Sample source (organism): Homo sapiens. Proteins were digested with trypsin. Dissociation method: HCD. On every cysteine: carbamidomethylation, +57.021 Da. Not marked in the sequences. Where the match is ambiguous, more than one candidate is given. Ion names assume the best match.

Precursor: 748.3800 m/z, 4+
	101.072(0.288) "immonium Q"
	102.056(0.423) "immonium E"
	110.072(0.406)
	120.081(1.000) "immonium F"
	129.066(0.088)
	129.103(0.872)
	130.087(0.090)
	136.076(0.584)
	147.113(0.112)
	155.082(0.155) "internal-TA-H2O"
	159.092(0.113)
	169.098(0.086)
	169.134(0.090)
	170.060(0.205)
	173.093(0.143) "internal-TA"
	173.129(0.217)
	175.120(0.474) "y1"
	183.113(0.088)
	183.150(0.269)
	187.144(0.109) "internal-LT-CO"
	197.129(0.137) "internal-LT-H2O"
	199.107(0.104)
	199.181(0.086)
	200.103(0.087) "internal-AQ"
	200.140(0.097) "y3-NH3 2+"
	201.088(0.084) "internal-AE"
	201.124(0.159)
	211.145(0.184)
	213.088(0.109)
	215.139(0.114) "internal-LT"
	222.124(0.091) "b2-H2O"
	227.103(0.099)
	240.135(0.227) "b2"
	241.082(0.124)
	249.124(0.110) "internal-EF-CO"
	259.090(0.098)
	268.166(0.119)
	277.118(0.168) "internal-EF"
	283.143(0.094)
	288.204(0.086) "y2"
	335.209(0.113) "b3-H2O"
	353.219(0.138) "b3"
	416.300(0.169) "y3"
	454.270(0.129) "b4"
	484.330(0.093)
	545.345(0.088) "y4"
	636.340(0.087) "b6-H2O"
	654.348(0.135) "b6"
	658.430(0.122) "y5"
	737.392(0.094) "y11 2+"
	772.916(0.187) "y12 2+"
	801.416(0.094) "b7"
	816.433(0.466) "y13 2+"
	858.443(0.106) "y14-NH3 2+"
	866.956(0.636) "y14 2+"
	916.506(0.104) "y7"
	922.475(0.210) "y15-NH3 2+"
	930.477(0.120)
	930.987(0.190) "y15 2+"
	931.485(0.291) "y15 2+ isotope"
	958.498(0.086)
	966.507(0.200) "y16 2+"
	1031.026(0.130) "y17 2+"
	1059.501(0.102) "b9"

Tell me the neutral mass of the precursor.
The calculation (m/z − 1.00728) × 4 returns 2989.491 Da.

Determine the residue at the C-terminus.
Arginine, i.e. R.

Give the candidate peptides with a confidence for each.
(pyro)-QKLTAEFEEAQTSACRLQEELEKLR (99%)

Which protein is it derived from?
Ribosome-binding protein 1 (RRBP1, Q9P2E9), residues 1309 to 1333.

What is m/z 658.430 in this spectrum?
m/z 658.430, ion y5, the last 5 residues (LEKLR), charge 1+.

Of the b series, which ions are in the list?
b2, b3, b4, b6, b7 and b9.

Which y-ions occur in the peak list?
y1, y2, y3, y4, y5, y7, y11, y12, y13, y14, y15, y16 and y17.